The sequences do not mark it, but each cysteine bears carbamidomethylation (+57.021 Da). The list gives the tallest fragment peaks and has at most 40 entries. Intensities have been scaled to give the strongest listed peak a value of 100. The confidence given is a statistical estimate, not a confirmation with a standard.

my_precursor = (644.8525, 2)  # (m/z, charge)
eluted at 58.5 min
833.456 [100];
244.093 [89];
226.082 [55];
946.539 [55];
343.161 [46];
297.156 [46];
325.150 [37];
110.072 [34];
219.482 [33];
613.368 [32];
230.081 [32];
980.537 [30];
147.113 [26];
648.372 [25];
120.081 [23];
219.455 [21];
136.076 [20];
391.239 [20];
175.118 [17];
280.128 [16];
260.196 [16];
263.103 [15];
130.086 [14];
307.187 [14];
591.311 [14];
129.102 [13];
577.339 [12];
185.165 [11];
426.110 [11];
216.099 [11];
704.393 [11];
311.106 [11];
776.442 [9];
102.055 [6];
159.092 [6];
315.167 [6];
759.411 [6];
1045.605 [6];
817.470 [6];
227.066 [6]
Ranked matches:
  ENVLGQASVMLK [0.99]
Modifications: none; Precursor mass error: +3.7 ppm; Intensity explained: 58%; Bonds covered: 9 of 11; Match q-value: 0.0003; Protein's organism: Drosophila melanogaster
Peak assignments: 833.456 -> y8, 244.093 -> b2, 226.082 -> b2-H2O, 946.539 -> y9, 343.161 -> b3, 325.150 -> b3-H2O, 147.113 -> y1, 648.372 -> y6, 391.239 -> y3, 260.196 -> y2, 130.086 -> y1-NH3, 129.102 -> y1-H2O, 577.339 -> y5, 216.099 -> a2, 776.442 -> y7, 102.055 -> a1, 315.167 -> a3, 759.411 -> y7-NH3, 1045.605 -> y10, 227.066 -> b2-NH3

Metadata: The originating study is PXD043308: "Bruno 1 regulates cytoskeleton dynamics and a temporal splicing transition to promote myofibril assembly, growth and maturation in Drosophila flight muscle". The material is from Drosophila melanogaster. Recorded for this sample: material: flight muscle. Enzyme: trypsin. Instrument = Q Exactive HF; fragmentation = HCD.